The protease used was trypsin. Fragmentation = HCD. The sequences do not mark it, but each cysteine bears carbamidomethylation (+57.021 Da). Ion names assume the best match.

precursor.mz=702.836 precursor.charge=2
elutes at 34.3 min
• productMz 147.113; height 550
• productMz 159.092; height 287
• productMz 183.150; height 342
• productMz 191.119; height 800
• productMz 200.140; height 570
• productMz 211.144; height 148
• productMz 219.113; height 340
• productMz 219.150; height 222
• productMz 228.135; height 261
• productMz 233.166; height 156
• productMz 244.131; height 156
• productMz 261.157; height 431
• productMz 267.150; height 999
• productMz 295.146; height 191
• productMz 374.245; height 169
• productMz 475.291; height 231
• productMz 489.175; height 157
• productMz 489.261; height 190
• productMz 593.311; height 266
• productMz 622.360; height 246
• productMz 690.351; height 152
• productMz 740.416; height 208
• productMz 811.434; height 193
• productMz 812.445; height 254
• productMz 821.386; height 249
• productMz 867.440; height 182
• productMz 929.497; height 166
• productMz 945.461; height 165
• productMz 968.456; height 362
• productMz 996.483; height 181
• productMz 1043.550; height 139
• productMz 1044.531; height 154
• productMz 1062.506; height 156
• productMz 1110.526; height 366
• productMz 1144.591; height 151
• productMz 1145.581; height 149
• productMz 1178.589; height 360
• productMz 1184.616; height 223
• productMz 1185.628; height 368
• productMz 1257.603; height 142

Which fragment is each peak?
y1 +K at 147.113, y2 +N at 261.157, y3 +L at 374.245, y4 +T at 475.291, y5 +F at 622.360, y7 +NM at 867.440, y8 +E at 996.483, y9 +N at 1110.526, y10 +F at 1257.603, b2 +FF at 295.146, y2-NH3 at 244.131, a2 at 267.150, NENM internal at 489.175

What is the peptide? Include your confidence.
1. FFNENMFTLNK	99%

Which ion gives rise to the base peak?
For m/z 267.150, the assignment is a2: the first 2 residues (FF), charge 1+, minus CO.

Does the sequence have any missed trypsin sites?
It has none.

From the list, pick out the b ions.
b2.

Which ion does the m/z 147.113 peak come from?
You are looking at y1 at m/z 147.113, which corresponds to the last residue (K), charge 1+.